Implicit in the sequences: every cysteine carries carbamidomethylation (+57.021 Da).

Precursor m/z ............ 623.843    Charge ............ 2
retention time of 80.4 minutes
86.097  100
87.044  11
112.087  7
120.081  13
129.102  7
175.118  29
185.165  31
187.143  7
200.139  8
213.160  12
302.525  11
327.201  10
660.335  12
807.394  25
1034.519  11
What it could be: {"IVNLFLGEGER": "99%"}
PTMs: none
Elemental formula: C56H91N15O17
Calculated mass: 1245.6717 Da
Explained intensity: 85%
Bonds covered: 5 of 10
Measured neutral mass: 1245.671 Da
Order taken from the database: I1-V2, L6-E10
Labelled peaks:
86.097  100 L/I immonium
87.044  11 unknown
112.087  7 R-NH3 immonium
120.081  13 F immonium
129.102  7 unknown
175.118  29 y1
185.165  31 a2
187.143  7 unknown
200.139  8 unknown
213.160  12 b2
302.525  11 unknown
327.201  10 b3
660.335  12 y6
807.394  25 y7
1034.519  11 y9

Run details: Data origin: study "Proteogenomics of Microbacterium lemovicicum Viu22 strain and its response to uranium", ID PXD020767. The analysed material came from Microbacterium sp. LEw-1055. Experimental condition: strain: Viu22. Protease: trypsin. Spectrometer: Q Exactive HF.